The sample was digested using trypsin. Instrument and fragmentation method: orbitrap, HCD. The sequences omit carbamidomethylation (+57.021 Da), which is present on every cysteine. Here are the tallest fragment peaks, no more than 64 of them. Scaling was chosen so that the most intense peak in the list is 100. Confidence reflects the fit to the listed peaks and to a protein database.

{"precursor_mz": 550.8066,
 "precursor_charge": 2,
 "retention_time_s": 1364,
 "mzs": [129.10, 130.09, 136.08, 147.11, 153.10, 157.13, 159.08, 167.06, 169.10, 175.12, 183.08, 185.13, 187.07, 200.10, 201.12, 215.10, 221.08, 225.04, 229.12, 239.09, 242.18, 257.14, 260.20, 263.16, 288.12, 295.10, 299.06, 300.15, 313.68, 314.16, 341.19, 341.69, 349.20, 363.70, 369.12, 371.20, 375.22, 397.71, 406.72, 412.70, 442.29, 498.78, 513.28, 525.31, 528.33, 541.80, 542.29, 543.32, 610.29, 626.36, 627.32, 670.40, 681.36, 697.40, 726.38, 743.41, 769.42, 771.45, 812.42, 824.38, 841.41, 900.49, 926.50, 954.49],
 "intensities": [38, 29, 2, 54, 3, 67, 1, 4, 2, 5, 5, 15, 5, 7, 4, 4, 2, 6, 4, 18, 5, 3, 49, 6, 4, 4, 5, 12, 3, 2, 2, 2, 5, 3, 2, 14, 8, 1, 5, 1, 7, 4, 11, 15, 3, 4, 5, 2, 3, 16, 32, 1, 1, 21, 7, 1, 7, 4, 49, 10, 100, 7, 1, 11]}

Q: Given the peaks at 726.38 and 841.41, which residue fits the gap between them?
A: Taking the difference yields 115.03, in agreement with aspartate (D), residue mass 115.03.

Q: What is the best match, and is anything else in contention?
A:
1. RVDAANVDLK [secure]

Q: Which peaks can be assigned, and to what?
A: 129.10 y1-H2O, 130.09 y1-NH3, 147.11 y1, 159.08 int. DA-CO, 187.07 int. DA, 201.12 int. DL-CO, 215.10 int. VD, 229.12 int. DL, 242.18 y2-H2O, 257.14 b5++, 260.20 y2, 314.16 b6++, 363.70 b7++, 371.20 b3, 375.22 y3, 412.70 b8-NH3++, 513.28 b5, 541.80 p-H2O++, 542.29 p-NH3++, 610.29 b6-NH3, 627.32 b6, 726.38 b7, 824.38 b8-NH3, 841.41 b8, 926.50 a9, 954.49 b9